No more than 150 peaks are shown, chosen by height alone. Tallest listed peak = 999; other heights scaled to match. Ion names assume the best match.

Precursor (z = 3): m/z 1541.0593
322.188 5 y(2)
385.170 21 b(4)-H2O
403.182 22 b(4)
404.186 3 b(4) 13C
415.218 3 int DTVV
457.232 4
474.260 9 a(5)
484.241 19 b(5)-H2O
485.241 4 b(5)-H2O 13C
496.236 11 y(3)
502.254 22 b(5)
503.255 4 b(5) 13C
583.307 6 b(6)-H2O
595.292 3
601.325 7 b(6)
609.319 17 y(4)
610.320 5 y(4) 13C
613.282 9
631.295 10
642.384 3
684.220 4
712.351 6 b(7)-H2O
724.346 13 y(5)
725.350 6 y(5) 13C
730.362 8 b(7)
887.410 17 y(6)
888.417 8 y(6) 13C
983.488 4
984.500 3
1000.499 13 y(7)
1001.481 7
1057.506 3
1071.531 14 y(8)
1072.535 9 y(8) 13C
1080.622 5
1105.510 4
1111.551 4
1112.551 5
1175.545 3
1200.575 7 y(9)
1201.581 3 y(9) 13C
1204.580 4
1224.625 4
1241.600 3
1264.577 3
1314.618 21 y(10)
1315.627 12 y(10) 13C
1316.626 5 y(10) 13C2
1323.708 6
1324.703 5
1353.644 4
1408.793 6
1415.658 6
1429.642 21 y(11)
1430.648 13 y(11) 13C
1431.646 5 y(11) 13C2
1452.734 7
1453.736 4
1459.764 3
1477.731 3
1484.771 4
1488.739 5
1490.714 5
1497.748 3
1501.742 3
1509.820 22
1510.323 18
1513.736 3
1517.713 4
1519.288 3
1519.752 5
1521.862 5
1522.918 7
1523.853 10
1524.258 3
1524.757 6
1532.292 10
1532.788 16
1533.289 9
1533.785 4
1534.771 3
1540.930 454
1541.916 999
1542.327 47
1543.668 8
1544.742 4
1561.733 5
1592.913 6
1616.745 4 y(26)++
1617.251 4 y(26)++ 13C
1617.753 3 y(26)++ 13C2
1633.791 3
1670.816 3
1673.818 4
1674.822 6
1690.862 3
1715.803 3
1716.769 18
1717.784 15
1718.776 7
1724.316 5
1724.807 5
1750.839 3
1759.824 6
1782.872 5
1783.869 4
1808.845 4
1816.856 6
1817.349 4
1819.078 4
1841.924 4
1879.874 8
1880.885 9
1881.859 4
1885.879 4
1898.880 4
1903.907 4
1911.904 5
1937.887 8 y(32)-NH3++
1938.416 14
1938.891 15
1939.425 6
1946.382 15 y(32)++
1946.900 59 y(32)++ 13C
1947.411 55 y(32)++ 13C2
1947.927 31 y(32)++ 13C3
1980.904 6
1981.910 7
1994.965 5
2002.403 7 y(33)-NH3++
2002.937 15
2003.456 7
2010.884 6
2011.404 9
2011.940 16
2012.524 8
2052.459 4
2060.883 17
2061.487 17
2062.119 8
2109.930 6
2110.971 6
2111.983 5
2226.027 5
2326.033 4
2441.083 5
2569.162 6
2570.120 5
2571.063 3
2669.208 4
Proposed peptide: VSDTVVEPYNATLSIHQLVENTDETYC(cam)IDNEALYDIC(pam)FR [weak]

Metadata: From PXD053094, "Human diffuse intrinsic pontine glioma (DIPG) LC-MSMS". This sample is of Homo sapiens origin. The sample: material: anti-Flag immunoprecipitate from whole-cell lysate; extract: Flag affinity pull-down, SDS-PAGE gel bands. Protein digestion was performed with trypsin. Fragmentation was carried out by HCD, with Q Exactive HF as the instrument.